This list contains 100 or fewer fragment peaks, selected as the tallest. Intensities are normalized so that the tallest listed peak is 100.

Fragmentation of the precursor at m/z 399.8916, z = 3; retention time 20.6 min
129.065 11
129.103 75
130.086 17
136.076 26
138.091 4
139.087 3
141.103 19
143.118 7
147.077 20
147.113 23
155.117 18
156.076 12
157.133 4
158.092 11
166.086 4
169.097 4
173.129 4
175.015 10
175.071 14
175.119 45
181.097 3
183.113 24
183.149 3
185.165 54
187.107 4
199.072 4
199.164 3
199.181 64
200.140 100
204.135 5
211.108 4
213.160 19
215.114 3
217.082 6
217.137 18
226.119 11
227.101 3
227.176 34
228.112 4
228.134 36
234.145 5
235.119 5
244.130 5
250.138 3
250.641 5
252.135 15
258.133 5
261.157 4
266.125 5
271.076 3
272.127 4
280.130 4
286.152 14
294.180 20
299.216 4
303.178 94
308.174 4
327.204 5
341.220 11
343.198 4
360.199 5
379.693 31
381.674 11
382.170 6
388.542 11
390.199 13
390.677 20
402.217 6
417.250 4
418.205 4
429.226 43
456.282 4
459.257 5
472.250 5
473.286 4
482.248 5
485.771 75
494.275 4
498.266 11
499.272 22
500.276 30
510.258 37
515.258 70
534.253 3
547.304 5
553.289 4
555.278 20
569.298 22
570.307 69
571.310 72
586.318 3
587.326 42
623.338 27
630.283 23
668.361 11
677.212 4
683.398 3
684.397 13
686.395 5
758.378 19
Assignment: NLIVKDPDQR
Confidence: very high, 99%
Theoretical neutral mass: 1196.6513 Da
Precursor error: +1.4 ppm
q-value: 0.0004
Source protein: Probable myosin light chain kinase DDB_G0275057 (DDB_G0275057, Q869W6)
Position in protein: 292-301
Observed mass: 1196.653 Da
Fragment ions: a2 at 200.140 | y2 at 303.178 | y8 2+ at 485.771 | y4 at 515.258 | y1 at 175.119 | y7 2+ at 429.226 | b2 at 228.134 | y6 2+ at 379.693 | y5 at 630.283 | y6 at 758.378 | y2-NH3 at 286.152 | b3 at 341.220 | y1-NH3 at 158.092 | y4 2+ at 258.133 | b2-NH3 at 211.108 | internal-VKD at 343.198 | y3 at 418.205 | internal-IVKD at 456.282

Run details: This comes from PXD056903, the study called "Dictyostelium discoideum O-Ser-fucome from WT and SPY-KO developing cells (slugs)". This sample is of Dictyostelium discoideum origin. Recorded for this sample: strain: AX3; genotype: wild type; treatment: immunoprecipitation with anti-O-Ser-fucose antibody; extract: anti-FOS immunoprecipitate. Digestion protease: trypsin. MS/MS on Q Exactive Plus, fragmentation by HCD.